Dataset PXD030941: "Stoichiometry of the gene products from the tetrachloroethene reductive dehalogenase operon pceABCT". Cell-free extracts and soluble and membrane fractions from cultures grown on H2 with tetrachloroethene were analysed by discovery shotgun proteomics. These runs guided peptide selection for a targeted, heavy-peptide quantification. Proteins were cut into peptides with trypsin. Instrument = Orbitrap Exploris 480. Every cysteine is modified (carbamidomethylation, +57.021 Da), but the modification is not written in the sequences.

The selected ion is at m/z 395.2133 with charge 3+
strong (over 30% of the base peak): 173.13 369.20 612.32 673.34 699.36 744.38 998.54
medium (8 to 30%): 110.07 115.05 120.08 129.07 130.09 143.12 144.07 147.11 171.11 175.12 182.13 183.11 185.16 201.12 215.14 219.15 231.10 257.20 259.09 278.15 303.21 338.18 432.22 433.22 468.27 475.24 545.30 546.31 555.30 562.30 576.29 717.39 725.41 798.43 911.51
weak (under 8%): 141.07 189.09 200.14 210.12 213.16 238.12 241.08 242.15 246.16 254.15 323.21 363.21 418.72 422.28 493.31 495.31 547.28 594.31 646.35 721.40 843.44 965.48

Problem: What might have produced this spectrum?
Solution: GGASLVHGVQMK
Estimated confidence: 0.99

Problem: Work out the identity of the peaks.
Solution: imm. H = 110.07 | b2 = 115.05 | y1-NH3 = 130.09 | y1 = 147.11 | y2 = 278.15 | y5 = 562.30 | y6 = 699.36 | y7 = 798.43 | y8 = 911.51 | y9 = 998.54

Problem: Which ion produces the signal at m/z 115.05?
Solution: mz=115.05; ion=b2; description=the first 2 residues (GG), charge 1+

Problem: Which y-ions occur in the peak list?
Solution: y1, y2, y5, y6, y7, y8 and y9.

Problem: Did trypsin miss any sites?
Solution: No site was missed.